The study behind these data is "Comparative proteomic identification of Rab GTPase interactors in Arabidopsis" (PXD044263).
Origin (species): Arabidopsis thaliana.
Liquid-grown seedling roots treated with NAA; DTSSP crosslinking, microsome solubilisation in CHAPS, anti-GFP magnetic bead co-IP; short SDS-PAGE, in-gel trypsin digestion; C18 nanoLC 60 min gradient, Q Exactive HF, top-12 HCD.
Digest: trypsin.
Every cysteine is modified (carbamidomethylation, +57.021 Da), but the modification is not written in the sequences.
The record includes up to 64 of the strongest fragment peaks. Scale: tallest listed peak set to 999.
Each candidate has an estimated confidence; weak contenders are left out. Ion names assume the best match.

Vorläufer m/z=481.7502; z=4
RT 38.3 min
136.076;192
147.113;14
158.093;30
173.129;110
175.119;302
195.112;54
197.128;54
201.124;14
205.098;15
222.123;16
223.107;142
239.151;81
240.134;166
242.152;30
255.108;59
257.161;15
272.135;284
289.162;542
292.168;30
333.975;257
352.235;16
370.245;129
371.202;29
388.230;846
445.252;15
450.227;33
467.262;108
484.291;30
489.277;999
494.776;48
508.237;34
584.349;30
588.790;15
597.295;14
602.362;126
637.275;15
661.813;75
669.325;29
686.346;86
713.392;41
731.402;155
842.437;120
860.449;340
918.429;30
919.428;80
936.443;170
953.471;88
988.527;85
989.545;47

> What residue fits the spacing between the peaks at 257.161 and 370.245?
For a gap of 113.084, the match is leucine or isoleucine (L/I), with residue mass 113.084.

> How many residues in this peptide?
Length: 16 residues.

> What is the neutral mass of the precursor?
The calculation (m/z − 1.00728) × 4 returns 1922.972 Da.

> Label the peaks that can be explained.
175.119 [y1]; 289.162 [y2]; 388.230 [y3]; 489.277 [y4]; 602.362 [y5]; 731.402 [y6]; 860.449 [y7]; 494.776 [y8(2+)]; 257.161 [b2]; 370.245 [b3]; 484.291 [b4]; 686.346 [b6]; 936.443 [b8]; 597.295 [b10(2+)]; 661.813 [b11(2+)]; 158.093 [y1-NH3]; 272.135 [y2-NH3]; 371.202 [y3-NH3]; 584.349 [y5-H2O]; 713.392 [y6-H2O]; 842.437 [y7-H2O]; 239.151 [b2-H2O]; 240.134 [b2-NH3]; 352.235 [b3-H2O]; 467.262 [b4-NH3]; 669.325 [b6-NH3]; 918.429 [b8-H2O]; 173.129 [int. TV-CO]; 201.124 [int. TV]; 242.152 [int. QL]; 292.168 [int. YK]; 508.237 [int. SYKE]; 136.076 [imm(Y)]

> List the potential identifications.
KQLNSDSYKEELTVNR, 99%

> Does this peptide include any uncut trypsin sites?
2 in total, after K1 and K9.

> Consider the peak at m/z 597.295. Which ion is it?
The peak at m/z 597.295 is b10(2+): the first 10 residues (KQLNSDSYKE), charge 2+.